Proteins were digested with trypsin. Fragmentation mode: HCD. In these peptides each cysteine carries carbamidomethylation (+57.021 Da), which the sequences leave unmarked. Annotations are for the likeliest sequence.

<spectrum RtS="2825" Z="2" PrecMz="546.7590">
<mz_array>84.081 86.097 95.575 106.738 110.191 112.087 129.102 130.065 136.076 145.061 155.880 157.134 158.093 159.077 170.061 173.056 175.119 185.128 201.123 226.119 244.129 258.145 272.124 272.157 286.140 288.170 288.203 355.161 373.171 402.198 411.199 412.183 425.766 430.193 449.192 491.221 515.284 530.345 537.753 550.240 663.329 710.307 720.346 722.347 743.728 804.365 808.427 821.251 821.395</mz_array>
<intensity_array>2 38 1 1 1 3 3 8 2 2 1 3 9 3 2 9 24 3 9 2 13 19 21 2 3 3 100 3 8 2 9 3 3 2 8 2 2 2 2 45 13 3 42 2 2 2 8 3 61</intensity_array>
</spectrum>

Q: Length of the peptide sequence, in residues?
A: 10 residues in total.

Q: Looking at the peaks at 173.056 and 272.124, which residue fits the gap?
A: The residue matching the gap of 99.068 is valine (V), residue mass 99.068.

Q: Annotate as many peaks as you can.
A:
* 86.097 = Imm-L/I
* 112.087 = Imm-R-17
* 145.061 = a(2)
* 158.093 = y(1)-17
* 159.077 = int(TG)
* 173.056 = b(2)
* 175.119 = y(1)
* 201.123 = int(VT)
* 244.129 = a(3)
* 258.145 = int(GVT)
* 272.124 = b(3)
* 355.161 = b(4)-18
* 373.171 = b(4)
* 402.198 = y(7)-18^2+
* 411.199 = y(7)^2+
* 412.183 = b(5)-18
* 430.193 = b(5)
* 449.192 = y(3)
* 537.753 = prec-18^2+
* 550.240 = y(4)
* 663.329 = y(5)
* 720.346 = y(6)
* 821.395 = y(7)

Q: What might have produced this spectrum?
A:
1. DGVTGITCNR | fairly high